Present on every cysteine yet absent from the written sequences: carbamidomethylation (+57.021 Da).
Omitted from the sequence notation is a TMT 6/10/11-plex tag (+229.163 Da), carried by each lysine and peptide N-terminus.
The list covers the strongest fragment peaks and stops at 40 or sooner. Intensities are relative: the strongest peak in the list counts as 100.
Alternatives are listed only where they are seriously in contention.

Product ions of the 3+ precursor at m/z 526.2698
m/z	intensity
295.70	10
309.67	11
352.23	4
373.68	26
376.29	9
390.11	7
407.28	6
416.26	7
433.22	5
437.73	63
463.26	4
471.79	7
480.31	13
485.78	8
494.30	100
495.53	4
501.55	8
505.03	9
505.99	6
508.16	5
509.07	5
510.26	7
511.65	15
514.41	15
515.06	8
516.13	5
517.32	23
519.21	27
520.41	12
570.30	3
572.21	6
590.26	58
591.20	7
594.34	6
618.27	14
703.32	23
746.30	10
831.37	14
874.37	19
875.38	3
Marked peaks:
390.11 → y3 +NTR
295.70 → y5^2+ +AE
703.32 → y6 +L
352.23 → y6^2+
831.37 → y7 +Q
416.26 → y7^2+
480.31 → y8^2+ +Q
618.27 → b3 +ECV
309.67 → b3^2+
746.30 → b4 +Q
373.68 → b4^2+
874.37 → b5 +Q
437.73 → b5^2+
494.30 → b6^2+ +L
594.34 → b8^2+ +AE
572.21 → y5-H2O
407.28 → y7-H2O^2+
519.21 → y4 or b2
590.26 → y5 or a3
875.38 → b5 13C
Candidate: ECVQQLAENTR
Chance of being right: 99%
Theoretical neutral mass: 1575.7878 Da
Share of listed intensity explained: 72%
Cleavages seen: 5 of 10
Source protein: Serine palmitoyltransferase 2 (SPTLC2, O15270)
Neutral mass: 1575.788 Da
Order not shown by the fragments: E1-V3, A7-E8, N9-R11

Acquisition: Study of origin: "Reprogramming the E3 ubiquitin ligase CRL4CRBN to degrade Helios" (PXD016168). Sample species: Homo sapiens. The sample: run type: fraction series; strain: Jurkat; material: cells; health: T-cell acute lymphoblastic leukemia cell line; time: 4 hours; tmt channels: vehicle (DMSO) x3, ALV1 1 µM, ALV2 1 µM; fraction: 1. Enzyme: trypsin. Instrument: Orbitrap Fusion Lumos (fragmentation by CID). Expect fragment mass errors of up to 0.5 m/z.